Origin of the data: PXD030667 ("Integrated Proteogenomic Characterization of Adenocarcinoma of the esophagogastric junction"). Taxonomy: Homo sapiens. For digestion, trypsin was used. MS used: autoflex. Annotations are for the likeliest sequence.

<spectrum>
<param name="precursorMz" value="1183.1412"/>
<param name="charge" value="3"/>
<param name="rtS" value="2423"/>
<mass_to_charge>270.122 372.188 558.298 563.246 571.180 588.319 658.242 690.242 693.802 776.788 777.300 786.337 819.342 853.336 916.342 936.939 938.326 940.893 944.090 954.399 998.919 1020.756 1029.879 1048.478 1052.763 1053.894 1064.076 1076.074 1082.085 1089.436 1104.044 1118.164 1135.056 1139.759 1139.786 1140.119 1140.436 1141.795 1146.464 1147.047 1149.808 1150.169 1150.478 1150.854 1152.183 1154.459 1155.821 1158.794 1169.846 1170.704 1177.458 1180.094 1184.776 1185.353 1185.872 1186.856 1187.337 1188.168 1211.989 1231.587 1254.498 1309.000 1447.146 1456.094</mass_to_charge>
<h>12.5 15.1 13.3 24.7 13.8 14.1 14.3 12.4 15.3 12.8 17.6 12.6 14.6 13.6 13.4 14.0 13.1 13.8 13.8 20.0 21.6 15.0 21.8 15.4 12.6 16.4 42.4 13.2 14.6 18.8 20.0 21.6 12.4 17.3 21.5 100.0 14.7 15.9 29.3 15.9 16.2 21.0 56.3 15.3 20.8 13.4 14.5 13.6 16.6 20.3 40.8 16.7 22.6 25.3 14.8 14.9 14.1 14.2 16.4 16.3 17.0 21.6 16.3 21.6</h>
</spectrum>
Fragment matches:
ion	m/z
y9	1048.478
y10-NH3	1146.464
y16-NH3++	940.893
b17-NH3++	1029.879
p-H3PO4+++	1150.478
p-NH3+++	1177.458
Putative IDs:
#1 GPEENYS[Phospho]RPEAPNEFYDGDHDNDKESDVEI | 0.30
#2 GPEENYSRPEAPNEFYDGDHDNDKES[Phospho]DVEI | 0.10
#3 GPEENYSRPEAPNEFY[Phospho]DGDHDNDKESDVEI | 0.10
#4 GPEENY[Phospho]SRPEAPNEFYDGDHDNDKESDVEI | 0.05
The fragments leave the site open.
Neutral mass: 3546.402 Da